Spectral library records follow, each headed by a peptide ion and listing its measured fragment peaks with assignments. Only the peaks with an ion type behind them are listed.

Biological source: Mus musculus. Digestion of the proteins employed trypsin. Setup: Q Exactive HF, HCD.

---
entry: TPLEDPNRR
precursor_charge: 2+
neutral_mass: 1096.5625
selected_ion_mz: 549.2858
x: [158.09,171.11,175.12,199.11,271.66,312.19,329.17,368.20,441.23,450.24,455.21,490.25,498.76,525.29,540.28,540.77,542.31,556.26,640.31,657.34,769.35,786.38,882.44]
int: [20,39,74,15,100,12,15,9,13,9,21,18,44,29,10,35,78,47,11,10,24,9,9]
ann: ["y1-17","a2","y1","b2","y4^2","b3","y5^2","int PNR","b4","y7^2","int PLED","y8-17^2","y8^2","y4-17","prec-18^2","prec-17^2","y4","b5","y5-17","y5","y6-17","y6","y7-17"]
Posterior probability: 0.99

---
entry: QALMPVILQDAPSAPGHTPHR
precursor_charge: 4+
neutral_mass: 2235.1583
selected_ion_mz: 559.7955
x: [175.12,313.19,401.21,409.23,444.23,480.25,510.28,528.77,564.29,621.80,622.33,640.35,676.83,677.32,753.43,801.41,959.48,1056.53]
int: [66,39,27,39,32,20,34,100,24,17,17,35,16,21,24,91,36,37]
ann: ["y1","b3","y7^2","y3","b4","y9^2","y4","y10^2","y11^2","y12^2","b6-18","b6","y13-18^2","y13-17^2","b7","y7","y9","y10"]
Posterior probability: 0.98

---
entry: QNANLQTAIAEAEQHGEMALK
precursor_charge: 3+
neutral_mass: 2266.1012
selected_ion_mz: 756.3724
x: [129.10,130.09,147.11,225.10,226.08,243.11,260.20,283.14,297.12,300.13,301.15,329.14,331.23,411.16,523.26,524.24,557.27,648.34,657.31,713.85,749.37,785.39,799.89,895.44,913.45,995.96,1042.49,1113.53,1242.57,1313.61,1426.69]
int: [51,55,100,62,28,18,19,12,28,13,14,33,15,38,19,30,15,24,28,12,18,30,24,12,15,17,19,22,23,53,16]
ann: ["y1-18","y1-17","y1","b2-18","b2-17","b2","y2","int QTA-18","b3-17","int NAN","int QTA","int AEQ","y3","b4-17","b5-18","b5-17","y10^2","y6","y12^2","y13^2","y14^2","y7","y15^2","y8-18","y8","b19-17^2","y9","y10","y11","y12","y13"]
Posterior probability: 0.99

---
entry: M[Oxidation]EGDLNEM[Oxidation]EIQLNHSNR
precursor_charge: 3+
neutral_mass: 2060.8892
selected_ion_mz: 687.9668
x: [158.09,175.12,213.09,249.09,259.07,277.08,289.16,334.10,376.19,426.21,449.13,491.26,513.25,555.78,627.29,693.82,718.85,719.35,740.38,750.84,807.39,851.41,861.41,868.44,893.41,981.52,1110.56,1193.59]
int: [13,100,10,45,19,43,10,9,28,10,21,9,29,12,61,12,11,12,50,16,10,13,10,80,11,29,21,12]
ann: ["y1-17","y1","b2-64","a2","b2-18","b2","y2","b3","y3","y7-17^2","b4","y8^2","y4","y9^2","y5","y11^2","y12-64^2","y12-64^2 13C","y6","y12^2","y13^2","y7-17","y15-64^2","y7","y15^2","y8","y9","y10-64"]
Posterior probability: 0.99

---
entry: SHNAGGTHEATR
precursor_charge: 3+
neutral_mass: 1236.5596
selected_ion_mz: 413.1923
x: [158.09,175.12,186.09,197.10,207.09,225.10,307.15,347.20,353.15,384.18,386.19,450.21,476.24,498.72,507.24,523.22,524.22,613.30,828.39]
int: [49,83,24,39,15,100,52,33,12,28,13,33,82,21,31,16,45,24,34]
ann: ["y1-17","y1","int AGG","a2","b2-18","b2","y5^2","y3","int GGTH","y11^3","y7^2","y9^2","y4","y10-17^2","y10^2","b11-18^2","b6","y5","y8"]
Posterior probability: 0.99

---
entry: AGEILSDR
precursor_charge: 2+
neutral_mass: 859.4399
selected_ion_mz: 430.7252
x: [129.07,158.09,175.12,230.11,237.12,245.63,258.11,273.12,290.14,300.15,343.20,360.15,371.19,377.18,472.25,473.23,490.26,603.34,714.38,732.39,771.39,789.41]
int: [39,3,38,7,4,4,50,3,7,5,6,6,8,58,4,3,100,55,4,14,3,22]
ann: ["b2","y1-17","y1","a3","y4-17^2","y4^2","b3","y2-17","y2","int GEI","a4","y3-17","b4","y3","y4-18","y4-17","y4","y5","y6-18","y6","y7-18","y7"]
Posterior probability: 0.99